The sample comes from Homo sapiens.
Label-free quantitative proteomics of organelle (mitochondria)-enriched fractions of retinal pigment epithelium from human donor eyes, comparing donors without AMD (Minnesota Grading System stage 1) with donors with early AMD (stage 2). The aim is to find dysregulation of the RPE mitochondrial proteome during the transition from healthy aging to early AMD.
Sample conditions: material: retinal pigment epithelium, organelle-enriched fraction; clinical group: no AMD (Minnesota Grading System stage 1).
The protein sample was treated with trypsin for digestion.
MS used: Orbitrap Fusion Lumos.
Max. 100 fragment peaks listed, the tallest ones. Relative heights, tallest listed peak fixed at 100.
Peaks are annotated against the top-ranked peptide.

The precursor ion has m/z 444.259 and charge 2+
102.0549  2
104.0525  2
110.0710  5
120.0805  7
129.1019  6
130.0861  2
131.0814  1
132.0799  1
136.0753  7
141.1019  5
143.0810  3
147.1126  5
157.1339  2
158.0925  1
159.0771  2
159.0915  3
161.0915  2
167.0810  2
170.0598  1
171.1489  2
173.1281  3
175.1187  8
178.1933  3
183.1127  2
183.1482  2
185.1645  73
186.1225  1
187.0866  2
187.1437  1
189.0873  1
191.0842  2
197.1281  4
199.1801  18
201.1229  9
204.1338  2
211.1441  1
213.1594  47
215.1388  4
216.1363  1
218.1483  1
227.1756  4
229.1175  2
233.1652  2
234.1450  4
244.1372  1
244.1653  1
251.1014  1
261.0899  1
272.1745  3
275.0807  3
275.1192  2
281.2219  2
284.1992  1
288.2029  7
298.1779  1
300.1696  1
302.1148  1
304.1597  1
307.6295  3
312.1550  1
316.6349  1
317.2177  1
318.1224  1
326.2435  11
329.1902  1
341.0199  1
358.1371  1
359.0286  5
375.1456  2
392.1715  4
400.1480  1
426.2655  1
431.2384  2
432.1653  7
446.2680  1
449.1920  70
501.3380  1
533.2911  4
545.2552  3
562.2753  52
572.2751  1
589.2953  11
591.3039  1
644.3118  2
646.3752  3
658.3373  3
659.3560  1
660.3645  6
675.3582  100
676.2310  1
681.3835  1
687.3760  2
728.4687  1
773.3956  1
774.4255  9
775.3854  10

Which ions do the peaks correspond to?
175.1187 (y1), 392.1715 (y3), 449.1920 (y4), 562.2753 (y5), 675.3582 (y6), 774.4255 (y7), 213.1594 (b2), 326.2435 (b3), 158.0925 (y1-NH3), 318.1224 (y2-NH3), 375.1456 (y3-NH3), 432.1653 (y4-NH3), 658.3373 (y6-NH3), 185.1645 (a2), 199.1801 (LI-CO internal), 227.1756 (LI internal), 275.0807 (GGC[Carbamidomethyl] internal)

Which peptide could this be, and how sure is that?
#1 LVLIGGC[Carbamidomethyl]R: secure

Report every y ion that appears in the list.
y1, y3, y4, y5, y6 and y7.

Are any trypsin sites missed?
There are none.